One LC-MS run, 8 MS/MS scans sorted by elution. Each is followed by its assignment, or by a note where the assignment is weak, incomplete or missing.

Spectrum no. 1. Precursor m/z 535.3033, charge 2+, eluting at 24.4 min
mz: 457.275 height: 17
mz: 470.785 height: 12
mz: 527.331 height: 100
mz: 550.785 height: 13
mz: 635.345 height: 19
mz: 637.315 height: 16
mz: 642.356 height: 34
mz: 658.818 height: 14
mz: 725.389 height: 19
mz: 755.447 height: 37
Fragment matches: y_5+ at 527.33 | y_6+ +D at 642.36 | y_7+ +L at 755.45 | y_9++ +GK at 470.79
Putative peptide: EGKLDPVVGR
Estimated confidence: 0.90
Matched intensity: 65%
Cleavage: one end was not made by the enzyme

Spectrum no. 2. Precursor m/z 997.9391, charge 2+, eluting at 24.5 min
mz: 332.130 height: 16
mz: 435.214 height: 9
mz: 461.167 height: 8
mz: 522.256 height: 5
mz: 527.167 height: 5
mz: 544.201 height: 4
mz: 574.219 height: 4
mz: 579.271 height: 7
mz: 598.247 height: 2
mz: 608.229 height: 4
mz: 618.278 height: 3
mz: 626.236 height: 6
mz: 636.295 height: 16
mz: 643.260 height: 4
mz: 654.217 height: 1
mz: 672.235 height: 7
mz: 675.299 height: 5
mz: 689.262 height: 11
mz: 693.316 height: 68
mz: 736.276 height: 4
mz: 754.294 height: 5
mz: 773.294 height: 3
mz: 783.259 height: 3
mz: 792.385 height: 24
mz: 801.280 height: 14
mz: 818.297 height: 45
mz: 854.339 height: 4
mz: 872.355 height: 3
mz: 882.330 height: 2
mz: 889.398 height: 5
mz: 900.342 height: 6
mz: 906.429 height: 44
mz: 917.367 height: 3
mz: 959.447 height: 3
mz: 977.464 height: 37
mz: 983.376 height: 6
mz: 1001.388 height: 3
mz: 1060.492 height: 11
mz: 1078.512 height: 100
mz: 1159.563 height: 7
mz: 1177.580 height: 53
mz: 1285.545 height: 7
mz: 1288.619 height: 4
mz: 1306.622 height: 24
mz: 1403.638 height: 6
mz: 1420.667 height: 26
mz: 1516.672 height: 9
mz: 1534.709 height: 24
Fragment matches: y_5+ at 522.26 | y_6+ +G at 579.27 | y_7+ +G at 636.30 | y_8+ +G at 693.32 | y_9+ +V at 792.39 | y_10+ +N at 906.43 | y_11+ +A at 977.46 | y_12+ +T at 1078.51 | y_13+ +V at 1177.58 | y_14+ +E at 1306.62 | y_15+ +N at 1420.67 | y_16+ +N at 1534.71 | b_3+ +(fo)-M(ox)VG at 332.13 | b_4+ +E at 461.17 | b_6+ +NN at 689.26 | b_7+ +E at 818.30 | b_8+ +V at 917.37 | y_10-NH3+ at 889.40 | y_11-H2O+ at 959.45 | y_12-H2O+ at 1060.49 | y_13-H2O+ at 1159.56 | y_14-H2O+ at 1288.62 | y_15-NH3+ at 1403.64 | b_6-NH3+ at 672.24 | b_8-NH3+ at 900.34 | b_9-NH3+ at 1001.39 | b_12-NH3+ at 1285.55
Putative peptide: (fo)-M(ox)VGENNEVTANVGGGSSSNK
Estimated confidence: 0.75

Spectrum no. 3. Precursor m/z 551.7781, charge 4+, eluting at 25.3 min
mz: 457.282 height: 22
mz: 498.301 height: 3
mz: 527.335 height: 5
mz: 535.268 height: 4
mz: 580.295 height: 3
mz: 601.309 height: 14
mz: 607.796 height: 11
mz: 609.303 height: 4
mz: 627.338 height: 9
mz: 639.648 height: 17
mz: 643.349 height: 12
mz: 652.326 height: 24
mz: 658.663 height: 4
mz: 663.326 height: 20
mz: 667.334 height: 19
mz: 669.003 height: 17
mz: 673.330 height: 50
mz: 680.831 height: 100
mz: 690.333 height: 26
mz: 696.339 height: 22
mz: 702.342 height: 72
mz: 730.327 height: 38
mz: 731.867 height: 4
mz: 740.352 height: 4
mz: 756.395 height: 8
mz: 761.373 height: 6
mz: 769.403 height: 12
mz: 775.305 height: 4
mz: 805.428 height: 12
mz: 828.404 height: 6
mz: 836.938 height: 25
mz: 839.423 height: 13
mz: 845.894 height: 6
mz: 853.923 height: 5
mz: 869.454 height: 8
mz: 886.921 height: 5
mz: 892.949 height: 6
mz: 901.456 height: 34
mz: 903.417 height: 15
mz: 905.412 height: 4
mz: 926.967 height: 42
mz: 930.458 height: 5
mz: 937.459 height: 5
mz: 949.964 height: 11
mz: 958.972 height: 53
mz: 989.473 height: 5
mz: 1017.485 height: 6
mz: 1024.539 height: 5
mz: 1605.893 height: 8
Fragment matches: y_4+ at 498.30 | y_5+ +E at 627.34 | y_6+ +E at 756.40 | y_7+ +M(ox) at 903.42 | y_9++ +LK(cam) at 601.31 | y_13++ at 836.94 | y_14++ +E at 901.46 | y_15++ +D at 958.97 | y_15+++ at 639.65 | y_16+++ +T at 673.33 | y_17+++ +S at 702.34 | y_7-CH4SO+ at 839.42 | y_8-CH4SO+ at 1024.54 | y_14-CH4SO++ at 869.45 | y_14-NH3++ at 892.95 | y_15-CH4SO++ at 926.97 | y_15-H2O++ at 949.96
Putative peptide: VSTDESDRLLK(cam)M(ox)EETLHK
Estimated confidence: 0.65
Also possible: VSTDESD(cam)RLLKM(ox)EETLHK, 0.05

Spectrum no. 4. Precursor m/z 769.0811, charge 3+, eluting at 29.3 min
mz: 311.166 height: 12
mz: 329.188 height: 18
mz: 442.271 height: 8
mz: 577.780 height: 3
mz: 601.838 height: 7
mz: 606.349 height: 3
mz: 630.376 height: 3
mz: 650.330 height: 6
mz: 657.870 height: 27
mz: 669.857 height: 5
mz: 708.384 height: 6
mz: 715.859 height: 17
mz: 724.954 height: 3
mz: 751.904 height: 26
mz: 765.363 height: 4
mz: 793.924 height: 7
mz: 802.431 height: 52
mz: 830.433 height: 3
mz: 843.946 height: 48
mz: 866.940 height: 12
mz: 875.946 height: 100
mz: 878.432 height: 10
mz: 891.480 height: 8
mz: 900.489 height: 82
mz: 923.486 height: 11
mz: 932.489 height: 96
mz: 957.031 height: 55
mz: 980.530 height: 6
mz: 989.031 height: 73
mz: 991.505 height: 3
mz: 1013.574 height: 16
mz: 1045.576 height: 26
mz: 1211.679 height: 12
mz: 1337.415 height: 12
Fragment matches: y_5+ at 630.38 | y_11++ at 601.84 | y_13++ +NV at 708.38 | y_14++ +S at 751.90 | y_15++ +T at 802.43 | y_16++ +M(ox) at 875.95 | y_17++ +I at 932.49 | y_18++ +L at 989.03 | y_19++ +L at 1045.58 | b_3+ +NTL at 329.19 | b_4+ +L at 442.27 | y_15-NH3++ at 793.92 | y_16-CH4SO++ at 843.95 | y_16-H2O++ at 866.94 | y_17-CH4SO++ at 900.49 | y_17-H2O++ at 923.49 | y_18-CH4SO++ at 957.03 | y_18-NH3++ at 980.53 | y_19-CH4SO++ at 1013.57 | b_3-H2O+ at 311.17
Putative peptide: NTLLIM(ox)TSNVGSSVIEK(cam)GGRR
Estimated confidence: 0.30

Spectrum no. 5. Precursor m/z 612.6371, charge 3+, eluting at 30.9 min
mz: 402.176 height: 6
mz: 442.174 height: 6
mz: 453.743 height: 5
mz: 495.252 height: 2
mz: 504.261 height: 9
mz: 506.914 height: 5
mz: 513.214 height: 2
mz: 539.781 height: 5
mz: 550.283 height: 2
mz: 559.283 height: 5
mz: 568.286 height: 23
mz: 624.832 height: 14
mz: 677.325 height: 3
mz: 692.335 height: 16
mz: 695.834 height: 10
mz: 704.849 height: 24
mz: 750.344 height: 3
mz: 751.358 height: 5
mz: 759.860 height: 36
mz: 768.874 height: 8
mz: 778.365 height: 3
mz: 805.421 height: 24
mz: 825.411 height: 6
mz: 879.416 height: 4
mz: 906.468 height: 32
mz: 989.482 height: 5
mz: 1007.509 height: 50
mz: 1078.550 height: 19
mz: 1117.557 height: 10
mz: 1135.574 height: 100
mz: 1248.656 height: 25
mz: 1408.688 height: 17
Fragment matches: y_5+ at 692.34 | y_6+ +L at 805.42 | y_7+ +T at 906.47 | y_7++ at 453.74 | y_8+ +T at 1007.51 | y_8++ at 504.26 | y_9+ +A at 1078.55 | y_9++ at 539.78 | y_10+ +G at 1135.57 | y_10++ at 568.29 | y_11+ +I at 1248.66 | y_11++ at 624.83 | y_12+ +C(cam) at 1408.69 | y_12++ at 704.85 | y_13++ +Q at 768.87 | y_14++ +L at 825.41 | y_8-H2O++ at 495.25 | y_10-H2O+ at 1117.56 | y_10-H2O++ at 559.28
Putative peptide: GELQC(cam)IGATTLD(-h2o)EYRK
Estimated confidence: 0.35
Also possible: GELQC(cam)IGATTID(-h2o)EYRK, 0.35; GELQC(cam)IGATTLDE(-h2o)YRK, 0.20

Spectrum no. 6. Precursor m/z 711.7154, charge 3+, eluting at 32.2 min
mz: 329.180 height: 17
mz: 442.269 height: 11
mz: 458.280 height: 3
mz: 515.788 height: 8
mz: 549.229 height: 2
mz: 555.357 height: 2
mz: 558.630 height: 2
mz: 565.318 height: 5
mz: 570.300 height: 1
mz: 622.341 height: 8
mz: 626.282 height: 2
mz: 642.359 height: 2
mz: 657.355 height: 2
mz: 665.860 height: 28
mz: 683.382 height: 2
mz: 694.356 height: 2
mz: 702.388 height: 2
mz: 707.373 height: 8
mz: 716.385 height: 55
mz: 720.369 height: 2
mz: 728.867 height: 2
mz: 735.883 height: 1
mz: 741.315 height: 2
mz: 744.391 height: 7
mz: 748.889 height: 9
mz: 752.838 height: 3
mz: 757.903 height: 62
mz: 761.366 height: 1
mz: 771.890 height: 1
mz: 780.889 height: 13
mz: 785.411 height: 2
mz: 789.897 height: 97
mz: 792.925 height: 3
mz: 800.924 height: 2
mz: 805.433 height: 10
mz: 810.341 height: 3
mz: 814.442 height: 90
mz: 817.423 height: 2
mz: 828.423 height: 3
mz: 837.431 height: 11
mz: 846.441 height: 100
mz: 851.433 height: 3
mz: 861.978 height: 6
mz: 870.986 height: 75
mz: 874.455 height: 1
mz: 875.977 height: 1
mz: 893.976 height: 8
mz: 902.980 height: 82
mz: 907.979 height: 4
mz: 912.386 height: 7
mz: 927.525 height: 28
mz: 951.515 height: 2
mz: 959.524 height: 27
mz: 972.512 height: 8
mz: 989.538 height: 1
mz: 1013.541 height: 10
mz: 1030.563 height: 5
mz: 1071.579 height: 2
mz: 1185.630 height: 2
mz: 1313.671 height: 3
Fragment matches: y_10+ at 989.54 | y_15++ at 789.90 | y_16++ +I at 846.44 | y_17++ +L at 902.98 | y_18++ +L at 959.52 | b_3+ +NTL at 329.18 | b_4+ +L at 442.27 | b_5+ +I at 555.36 | b_18++ at 951.52 | y_6-NH3+ at 642.36 | y_10-NH3+ at 972.51 | y_11-NH3+ at 1071.58 | y_12-NH3+ at 1185.63 | y_15-H2O++ at 780.89 | y_16-H2O++ at 837.43 | y_17-H2O++ at 893.98
Putative peptide: NTLLIM(cam)TSNVGSSVIEKGGR
Estimated confidence: 0.30

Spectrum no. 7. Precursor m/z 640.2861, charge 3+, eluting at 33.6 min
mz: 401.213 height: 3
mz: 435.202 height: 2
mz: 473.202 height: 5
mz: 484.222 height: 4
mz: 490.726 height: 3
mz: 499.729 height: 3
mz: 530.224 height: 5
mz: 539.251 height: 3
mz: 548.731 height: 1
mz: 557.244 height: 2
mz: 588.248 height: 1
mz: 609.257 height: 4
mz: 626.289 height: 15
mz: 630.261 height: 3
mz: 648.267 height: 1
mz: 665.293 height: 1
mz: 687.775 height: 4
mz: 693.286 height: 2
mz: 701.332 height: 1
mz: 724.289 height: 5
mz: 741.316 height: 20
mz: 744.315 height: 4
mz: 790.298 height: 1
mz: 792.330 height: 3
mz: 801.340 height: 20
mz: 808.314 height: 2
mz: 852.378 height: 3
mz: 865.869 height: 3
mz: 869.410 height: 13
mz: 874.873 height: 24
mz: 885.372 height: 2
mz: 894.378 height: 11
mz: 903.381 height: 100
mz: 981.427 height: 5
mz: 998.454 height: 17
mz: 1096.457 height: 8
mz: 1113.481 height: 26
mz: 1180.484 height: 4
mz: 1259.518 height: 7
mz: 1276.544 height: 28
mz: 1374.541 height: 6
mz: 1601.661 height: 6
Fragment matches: y_4+ at 539.25 | y_5+ +S at 626.29 | y_6+ +D at 741.32 | y_7+ +K at 869.41 | y_8+ +E at 998.45 | y_8++ at 499.73 | y_9+ +D at 1113.48 | y_9++ at 557.24 | y_10+ +Y at 1276.54 | y_13+ +D(-h2o)LD at 1601.66 | y_13++ at 801.34 | y_14++ +F at 874.87 | y_15++ +G at 903.38 | y_5-NH3+ at 609.26 | y_6-NH3+ at 724.29 | y_7-NH3+ at 852.38 | y_8-NH3+ at 981.43 | y_8-H2O++ at 490.73 | y_9-NH3+ at 1096.46 | y_9-NH3++ at 548.73 | y_10-NH3+ at 1259.52 | y_10-NH3++ at 630.26 | y_11-NH3+ at 1374.54 | y_11-NH3++ at 687.78 | y_12-NH3++ at 744.32 | y_13-H2O++ at 792.33 | y_14-H2O++ at 865.87 | y_15-H2O++ at 894.38 | int. FD(-h2o)LD at 473.20
Putative peptide: IGFD(-h2o)LDYDEKDSSYNR
Estimated confidence: 0.60
Also possible: IGFDLD(-h2o)YDEKDSSYNR, 0.25

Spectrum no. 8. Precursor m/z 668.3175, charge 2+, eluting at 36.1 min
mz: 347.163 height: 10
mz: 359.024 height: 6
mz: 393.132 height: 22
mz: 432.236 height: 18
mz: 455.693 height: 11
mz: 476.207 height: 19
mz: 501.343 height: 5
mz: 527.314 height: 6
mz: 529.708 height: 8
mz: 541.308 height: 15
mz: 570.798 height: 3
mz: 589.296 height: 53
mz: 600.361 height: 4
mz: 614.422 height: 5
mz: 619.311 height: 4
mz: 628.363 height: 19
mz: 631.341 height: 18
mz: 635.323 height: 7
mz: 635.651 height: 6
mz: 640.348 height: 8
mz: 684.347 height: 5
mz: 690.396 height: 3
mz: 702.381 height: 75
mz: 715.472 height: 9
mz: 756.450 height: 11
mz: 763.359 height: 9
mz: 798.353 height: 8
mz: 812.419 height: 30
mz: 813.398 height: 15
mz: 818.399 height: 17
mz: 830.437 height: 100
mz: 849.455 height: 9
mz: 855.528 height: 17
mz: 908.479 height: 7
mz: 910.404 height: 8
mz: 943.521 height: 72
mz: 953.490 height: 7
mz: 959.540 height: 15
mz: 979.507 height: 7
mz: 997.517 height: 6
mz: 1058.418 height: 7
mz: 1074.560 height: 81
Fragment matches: y_3+ +DGR at 347.16 | y_4+ +E at 476.21 | y_5+ +L at 589.30 | y_6+ +I at 702.38 | y_7+ +Q at 830.44 | y_8+ +L at 943.52 | y_9+ +M at 1074.56 | b_3+ +NM(ox)M at 393.13 | y_7-H2O+ at 812.42 | y_7-NH3+ at 813.40
Putative peptide: NM(ox)MLQILEDGR
Estimated confidence: 0.85
Matched intensity: 62%
Cleavage: one end was not made by the enzyme

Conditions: The sample under study is from Arabidopsis thaliana. Recorded for this sample: material: rosette leaf, StrepTactin affinity eluate. Enzyme: trypsin. The instrument used was Q Exactive.